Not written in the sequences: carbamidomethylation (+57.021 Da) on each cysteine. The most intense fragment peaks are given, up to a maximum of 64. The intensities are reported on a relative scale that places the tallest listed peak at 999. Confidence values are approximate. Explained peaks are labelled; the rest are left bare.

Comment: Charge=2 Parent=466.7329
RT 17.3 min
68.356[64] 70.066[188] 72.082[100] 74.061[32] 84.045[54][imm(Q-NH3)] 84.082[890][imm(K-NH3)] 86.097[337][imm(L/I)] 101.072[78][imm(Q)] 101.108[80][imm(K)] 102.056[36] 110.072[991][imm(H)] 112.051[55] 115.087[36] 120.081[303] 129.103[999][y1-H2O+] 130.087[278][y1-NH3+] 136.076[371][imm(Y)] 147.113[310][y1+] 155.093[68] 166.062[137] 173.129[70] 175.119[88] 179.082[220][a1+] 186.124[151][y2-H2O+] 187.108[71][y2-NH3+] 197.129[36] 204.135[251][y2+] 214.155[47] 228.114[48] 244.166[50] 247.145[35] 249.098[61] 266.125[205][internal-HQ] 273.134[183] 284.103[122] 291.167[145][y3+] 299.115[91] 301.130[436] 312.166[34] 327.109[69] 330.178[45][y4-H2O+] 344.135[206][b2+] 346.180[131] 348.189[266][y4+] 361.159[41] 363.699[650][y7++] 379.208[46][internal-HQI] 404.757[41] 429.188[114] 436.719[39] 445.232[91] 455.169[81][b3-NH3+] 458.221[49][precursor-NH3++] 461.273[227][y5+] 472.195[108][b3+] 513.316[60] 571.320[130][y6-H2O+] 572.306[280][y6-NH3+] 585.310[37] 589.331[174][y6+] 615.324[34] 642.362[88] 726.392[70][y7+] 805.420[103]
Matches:
* (carb)-YHQIGSGK [firm, 99%]
Mods: carbamylation on the N-terminus
Error: +0.1 ppm
Bond coverage: 7 of 7
Species: Homo sapiens
Order not fixed by the main ion series: none

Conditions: Species of origin: Homo sapiens. Experimental condition: material: lung tissue; clinical group: lung squamous cell carcinoma tumor; method: label-free LC-MS/MS, Q Exactive, basic reversed-phase fractionation; fraction: bRPLC fraction 04. The protease here was trypsin. Frag. method: HCD.